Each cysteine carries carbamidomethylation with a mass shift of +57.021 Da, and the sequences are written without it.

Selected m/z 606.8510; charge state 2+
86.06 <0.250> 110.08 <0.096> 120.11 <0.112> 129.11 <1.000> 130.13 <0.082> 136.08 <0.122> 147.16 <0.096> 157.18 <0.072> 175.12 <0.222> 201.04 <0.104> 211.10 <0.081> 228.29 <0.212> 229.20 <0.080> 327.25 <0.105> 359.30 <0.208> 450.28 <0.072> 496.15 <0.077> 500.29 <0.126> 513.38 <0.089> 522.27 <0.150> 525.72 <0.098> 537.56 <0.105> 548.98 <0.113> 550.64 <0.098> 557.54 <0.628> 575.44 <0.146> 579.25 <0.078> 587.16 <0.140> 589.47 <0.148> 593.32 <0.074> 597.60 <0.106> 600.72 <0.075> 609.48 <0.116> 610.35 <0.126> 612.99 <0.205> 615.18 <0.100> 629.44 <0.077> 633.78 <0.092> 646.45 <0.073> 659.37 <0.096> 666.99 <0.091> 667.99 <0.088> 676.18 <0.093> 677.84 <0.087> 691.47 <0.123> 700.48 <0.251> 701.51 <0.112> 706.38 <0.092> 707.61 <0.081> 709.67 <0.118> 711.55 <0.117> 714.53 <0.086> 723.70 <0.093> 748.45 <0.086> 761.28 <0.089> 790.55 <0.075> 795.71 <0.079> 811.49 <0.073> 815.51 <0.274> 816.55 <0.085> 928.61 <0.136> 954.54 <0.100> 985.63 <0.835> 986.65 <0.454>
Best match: VKGIDLLDSPR (confident, 99%)
Cleavages seen: 7 of 10; Source protein: Uncharacterized protein (TGME49_295420, A0A125YIK6); Neutral mass: 1211.687 Da; Residues whose order the peaks leave open: L6-D8, S9-P10
Ion assignments: 86.06 = Imm-L/I | 157.18 = y1-H2O | 175.12 = y1 | 228.29 = b2 | 359.30 = y3 | 513.38 = b5 | 557.54 = y10++ | 609.48 = b6-NH3 | 700.48 = y6 | 701.51 = y6 isotope | 711.55 = a7 | 815.51 = y7 | 816.55 = y7 isotope | 928.61 = y8 | 985.63 = y9 | 986.65 = y9 isotope

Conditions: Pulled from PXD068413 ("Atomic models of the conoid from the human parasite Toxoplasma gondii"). The sample is from Toxoplasma gondii. For digestion, trypsin was used. The instrument in this experiment was Orbitrap Eclipse. Low-resolution MS/MS; allow 0.5 m/z on fragment masses.